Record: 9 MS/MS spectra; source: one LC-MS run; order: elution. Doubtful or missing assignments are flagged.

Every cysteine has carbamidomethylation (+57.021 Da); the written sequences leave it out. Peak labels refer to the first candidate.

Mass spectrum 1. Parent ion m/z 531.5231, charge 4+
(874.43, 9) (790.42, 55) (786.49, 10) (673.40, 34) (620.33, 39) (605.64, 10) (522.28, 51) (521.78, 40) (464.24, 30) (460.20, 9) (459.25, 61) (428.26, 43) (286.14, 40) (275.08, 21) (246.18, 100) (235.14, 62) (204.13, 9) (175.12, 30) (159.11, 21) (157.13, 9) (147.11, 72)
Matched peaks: y(1) +K at 147.11 | y(2) +V at 246.18 | y(6) at 620.33 | y(8) +GI at 790.42 | y(9)++ +H at 464.24 | int(GEV) at 286.14
ID: YKEAKESFNVHGISTGEVK (90%)

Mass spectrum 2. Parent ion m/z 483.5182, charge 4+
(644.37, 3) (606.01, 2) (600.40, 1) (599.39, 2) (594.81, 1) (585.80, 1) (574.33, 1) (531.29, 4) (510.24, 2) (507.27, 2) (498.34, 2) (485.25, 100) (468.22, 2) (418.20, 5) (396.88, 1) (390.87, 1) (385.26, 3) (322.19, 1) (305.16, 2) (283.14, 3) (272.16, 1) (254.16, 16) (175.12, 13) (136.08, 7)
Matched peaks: y(1) +R at 175.12 | y(4) +GGE at 418.20 | y(5) +L at 531.29 | y(6) +L at 644.37 | b(4) at 510.24 | b(5)++ +V at 305.16 | b(10)++ at 594.81 | b(10)+++ at 396.88 | b(10)-H2O++ at 585.80
ID: TRDHVLELHSVLLGGER (90%)

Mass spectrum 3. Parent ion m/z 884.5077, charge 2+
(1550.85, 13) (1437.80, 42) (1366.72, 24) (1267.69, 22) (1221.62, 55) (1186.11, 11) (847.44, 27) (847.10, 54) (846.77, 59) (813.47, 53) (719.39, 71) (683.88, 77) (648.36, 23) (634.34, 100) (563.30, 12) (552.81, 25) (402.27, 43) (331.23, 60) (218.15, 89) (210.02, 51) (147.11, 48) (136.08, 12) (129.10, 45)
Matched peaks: y(1) +K at 147.11 | y(2) +A at 218.15 | y(3) +L at 331.23 | y(4) +A at 402.27 | y(15)++ at 813.47 | b(11)++ at 552.81 | b(12) +Y at 1267.69 | b(12)++ at 634.34 | b(13) +V at 1366.72 | b(13)++ at 683.88 | b(14) +A at 1437.80 | b(14)++ at 719.39 | b(15) +L at 1550.85 | y(1)-H2O at 129.10 | immonium Y at 136.08
ID: AAPVQERIPAAYVALAK (90%)

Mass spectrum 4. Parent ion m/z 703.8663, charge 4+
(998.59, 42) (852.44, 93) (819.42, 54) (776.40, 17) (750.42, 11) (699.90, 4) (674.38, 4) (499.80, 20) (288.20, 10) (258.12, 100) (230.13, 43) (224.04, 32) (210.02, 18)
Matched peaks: y(2) +LR at 288.20 | y(6) at 674.38 | y(9) +PVK at 998.59 | y(9)++ at 499.80 | y(13)++ at 699.90 | y(14)++ +T at 750.42 | y(22)+++ at 776.40 | y(23)+++ +E at 819.42 | y(24)+++ +V at 852.44 | b(2) +AW at 258.12 | a(2) at 230.13
ID: AWVEGERADEGLTTGIEPVKTVGELR (90%)

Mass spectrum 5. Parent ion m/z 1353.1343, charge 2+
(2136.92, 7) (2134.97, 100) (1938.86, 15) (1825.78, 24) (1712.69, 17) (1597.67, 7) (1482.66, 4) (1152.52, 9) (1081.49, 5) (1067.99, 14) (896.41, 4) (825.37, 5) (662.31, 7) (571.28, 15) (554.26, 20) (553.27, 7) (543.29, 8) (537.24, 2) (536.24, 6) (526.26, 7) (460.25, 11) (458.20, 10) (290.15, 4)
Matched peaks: y(2) +DR at 290.15 | y(4) +AV at 460.25 | y(6) +SD at 662.31 | y(7) +Y at 825.37 | y(8) +A at 896.41 | y(10) +GQ at 1081.49 | y(11) +A at 1152.52 | y(15) at 1597.67 | y(16) +D at 1712.69 | y(17) +L at 1825.78 | y(18) +I at 1938.86 | y(20)++ +PV at 1067.99 | b(5) at 458.20 | b(6) +I at 571.28 | b(6)-H2O at 553.27 | b(6)-NH3 at 554.26 | a(6) at 543.29
ID: ASNQGIPVILDDQSDAGQAYSDAVDR (99%)

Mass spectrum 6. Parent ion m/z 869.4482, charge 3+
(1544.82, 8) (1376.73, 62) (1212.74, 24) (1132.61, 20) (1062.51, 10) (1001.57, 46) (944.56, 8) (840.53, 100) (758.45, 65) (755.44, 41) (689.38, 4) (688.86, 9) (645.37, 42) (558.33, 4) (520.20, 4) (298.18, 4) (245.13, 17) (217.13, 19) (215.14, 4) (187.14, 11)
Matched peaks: y(5) at 558.33 | y(6) +S at 645.37 | y(7) +I at 758.45 | y(9) +SV at 944.56 | y(10) +G at 1001.57 | y(11) +M at 1132.61 | y(13) +PF at 1376.73 | y(13)++ at 688.86 | y(15) +PA at 1544.82 | b(2) +TI at 215.14 | b(10) at 1062.51 | b(3)-H2O at 298.18 | a(2) at 187.14 | int(PF-CO) at 217.13 | int(PF) at 245.13 | int(FDEQ) at 520.20
ID: TITVGAFDEQPAPFMGSVISLQAAR (90%)

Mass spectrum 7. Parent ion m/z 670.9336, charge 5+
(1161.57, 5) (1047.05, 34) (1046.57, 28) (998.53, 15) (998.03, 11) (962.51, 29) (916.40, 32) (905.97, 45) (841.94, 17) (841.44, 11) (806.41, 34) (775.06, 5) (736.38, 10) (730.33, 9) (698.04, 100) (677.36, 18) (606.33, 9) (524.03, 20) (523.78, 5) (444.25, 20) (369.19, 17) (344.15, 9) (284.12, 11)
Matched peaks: y(4) at 444.25 | y(14)++ at 841.44 | y(15)++ +E at 905.97 | y(16)++ +I at 962.51 | y(17)++ +A at 998.03 | y(18)++ +P at 1046.57 | y(18)+++ at 698.04 | y(19)+++ +D at 736.38 | y(20)++ +D at 1161.57 | b(6) at 730.33 | b(8) +AD at 916.40 | b(3)-H2O at 369.19 | int(DPA) at 284.12 | int(VDE) at 344.15 | y(14)++ iso1 at 841.94 | y(17)++ iso1 at 998.53
ID: WTVVDEADLDDPAIETWLDKIKDTHPEAK (90%)

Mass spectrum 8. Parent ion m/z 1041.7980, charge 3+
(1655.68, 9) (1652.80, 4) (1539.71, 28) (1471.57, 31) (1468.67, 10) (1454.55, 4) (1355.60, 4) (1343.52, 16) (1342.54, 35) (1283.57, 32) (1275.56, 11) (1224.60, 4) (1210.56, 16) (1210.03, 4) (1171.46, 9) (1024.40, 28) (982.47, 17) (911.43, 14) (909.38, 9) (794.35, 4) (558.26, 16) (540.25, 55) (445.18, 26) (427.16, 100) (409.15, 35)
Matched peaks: y(6) at 794.35 | y(7) +D at 909.38 | y(8) +D at 1024.40 | y(9) +F at 1171.46 | y(11) +GN at 1342.54 | y(12) +E at 1471.57 | y(14) +AI at 1655.68 | y(21)++ at 1210.03 | y(22)++ +F at 1283.57 | b(4) at 445.18 | b(5) +I at 558.26 | b(12) at 1355.60 | b(13) +I at 1468.67 | b(14) +A at 1539.71 | b(15) +I at 1652.80 | y(12)-NH3 at 1454.55 | b(4)-H2O at 427.16 | b(5)-H2O at 540.25 | b(17)-NH3++ at 911.43
ID: (pyro)-QMTTIFGDNIHNIAIEGNFDDCQEMVK (45%); or (pyro)-QMTTLFGDNIHNIAIEGNFDDCQEMVK (45%)
The I/L forms fit the peaks equally well.

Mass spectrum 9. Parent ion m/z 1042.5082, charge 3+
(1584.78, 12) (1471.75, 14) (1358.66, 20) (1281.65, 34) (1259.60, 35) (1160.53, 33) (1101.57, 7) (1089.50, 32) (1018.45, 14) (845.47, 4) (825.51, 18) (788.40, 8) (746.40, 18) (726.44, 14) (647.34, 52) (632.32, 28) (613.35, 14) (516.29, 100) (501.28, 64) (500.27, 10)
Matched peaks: y(4) at 516.29 | y(5) +M at 647.34 | y(6) +V at 746.40 | y(7) +V at 845.47 | b(11) at 1101.57 | b(14) +LQE at 1471.75
ID: LILSDSNSSALLQEAGNDDSSYVVMPMRL (60%)

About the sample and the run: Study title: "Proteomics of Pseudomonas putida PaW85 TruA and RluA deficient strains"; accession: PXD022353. The sample under study is from Pseudomonas putida KT2440. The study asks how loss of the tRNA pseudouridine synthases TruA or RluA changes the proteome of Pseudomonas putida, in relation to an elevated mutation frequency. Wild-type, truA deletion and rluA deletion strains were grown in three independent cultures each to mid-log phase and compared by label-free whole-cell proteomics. Recorded for this sample: strain: PaW85 (KT2440 isogenic); material: whole cells; genotype: truA deletion; medium: M9 glucose + casamino acids; time: mid-log phase. The protein sample was treated with trypsin for digestion. Instrument | LTQ Orbitrap XL.